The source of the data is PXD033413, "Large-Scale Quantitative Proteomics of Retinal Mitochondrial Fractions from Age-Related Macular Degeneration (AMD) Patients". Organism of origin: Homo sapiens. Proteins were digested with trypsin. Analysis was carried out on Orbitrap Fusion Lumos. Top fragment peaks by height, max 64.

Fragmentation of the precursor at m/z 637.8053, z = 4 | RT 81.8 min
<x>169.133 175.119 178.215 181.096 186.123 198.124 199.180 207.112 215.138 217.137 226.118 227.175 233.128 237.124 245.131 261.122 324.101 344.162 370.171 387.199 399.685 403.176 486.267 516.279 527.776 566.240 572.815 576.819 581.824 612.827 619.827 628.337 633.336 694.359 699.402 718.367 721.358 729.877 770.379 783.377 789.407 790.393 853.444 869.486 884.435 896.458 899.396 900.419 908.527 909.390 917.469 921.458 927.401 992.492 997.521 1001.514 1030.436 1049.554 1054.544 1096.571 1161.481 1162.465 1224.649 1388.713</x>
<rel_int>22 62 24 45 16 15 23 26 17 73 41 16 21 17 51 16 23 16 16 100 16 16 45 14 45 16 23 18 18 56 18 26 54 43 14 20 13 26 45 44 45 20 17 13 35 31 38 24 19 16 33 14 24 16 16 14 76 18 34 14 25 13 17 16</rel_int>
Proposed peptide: YC[Carbamidomethyl]GK[Carbamidomethyl]PYTYAYGLGLNHFVPDR (prob. 70%)
Annotation: {"175.119": "y1", "324.101": "b2", "370.171": "y3-NH3", "387.199": "y3", "403.176": "C[Carbamidomethyl]GK[Carbamidomethyl] internal", "486.267": "y4", "527.776": "y9²⁺", "566.240": "b4", "612.827": "y11²⁺", "633.336": "y5", "694.359": "y12²⁺", "729.877": "y13²⁺", "884.435": "y7", "909.390": "b7-H2O", "927.401": "b7", "997.521": "y8", "1054.544": "y9", "1224.649": "y11"}